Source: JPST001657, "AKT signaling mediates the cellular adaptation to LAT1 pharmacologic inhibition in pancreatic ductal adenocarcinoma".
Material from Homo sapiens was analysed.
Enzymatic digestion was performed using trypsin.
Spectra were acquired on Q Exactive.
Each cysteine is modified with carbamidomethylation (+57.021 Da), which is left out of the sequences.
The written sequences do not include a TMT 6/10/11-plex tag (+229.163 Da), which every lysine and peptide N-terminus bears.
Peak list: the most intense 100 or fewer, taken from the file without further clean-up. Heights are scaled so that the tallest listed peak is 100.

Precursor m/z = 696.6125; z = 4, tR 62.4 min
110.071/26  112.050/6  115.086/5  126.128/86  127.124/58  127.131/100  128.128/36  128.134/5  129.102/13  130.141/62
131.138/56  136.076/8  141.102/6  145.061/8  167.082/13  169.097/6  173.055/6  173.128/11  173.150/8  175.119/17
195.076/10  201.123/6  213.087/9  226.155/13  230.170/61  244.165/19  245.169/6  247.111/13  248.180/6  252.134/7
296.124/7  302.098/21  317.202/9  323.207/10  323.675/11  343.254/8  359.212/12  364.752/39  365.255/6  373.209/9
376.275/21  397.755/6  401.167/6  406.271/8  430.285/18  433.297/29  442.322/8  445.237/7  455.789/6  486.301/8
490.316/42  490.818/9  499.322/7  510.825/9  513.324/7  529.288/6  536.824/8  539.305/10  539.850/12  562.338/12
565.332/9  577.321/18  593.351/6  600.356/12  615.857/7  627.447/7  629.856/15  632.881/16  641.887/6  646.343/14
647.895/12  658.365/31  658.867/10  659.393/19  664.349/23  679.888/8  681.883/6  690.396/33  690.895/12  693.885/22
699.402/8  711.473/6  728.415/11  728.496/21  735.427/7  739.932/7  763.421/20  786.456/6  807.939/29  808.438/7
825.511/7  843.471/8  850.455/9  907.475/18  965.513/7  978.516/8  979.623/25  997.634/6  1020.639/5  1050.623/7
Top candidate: SLM(+15.99)SVSGAETVNGEVPAT(+79.97)PVKR
Confidence: almost certain
Monoisotopic mass: 2782.4342 Da | Error: -4.8 ppm | Share of listed intensity explained: 54% | Bond coverage: 11 of 21 | Source protein: RELT-like protein 1 (RELL1, Q8IUW5) | Protein's organism: Homo sapiens | Neutral mass: 2782.421 Da
Ions assigned:
reporter 126.128
reporter 127.124
reporter 127.131
reporter 128.128
reporter 128.134
reporter 130.141
reporter 131.138
y1 175.119
cleaved tag 230.170
b1 317.202
y4²⁺ 364.752
y4²⁺ M+1 365.255
y5-H3PO4²⁺ 406.271
b2 430.285
y7-H3PO4²⁺ 490.316
y7-H3PO4²⁺ M+1 490.818
b3-CH4SO 513.324
y7²⁺ 539.305
y8-H3PO4²⁺ 539.850
b3 577.321
b4-CH4SO 600.356
y10-H3PO4²⁺ 632.881
b4-H2O 646.343
b4 664.349
y4-NH3 711.473
y4 728.496
a5 735.427
b5 763.421
b6-CH4SO 786.456
b7-CH4SO 843.471
b6 850.455
b7 907.475
b8 978.516
y7-H3PO4 979.623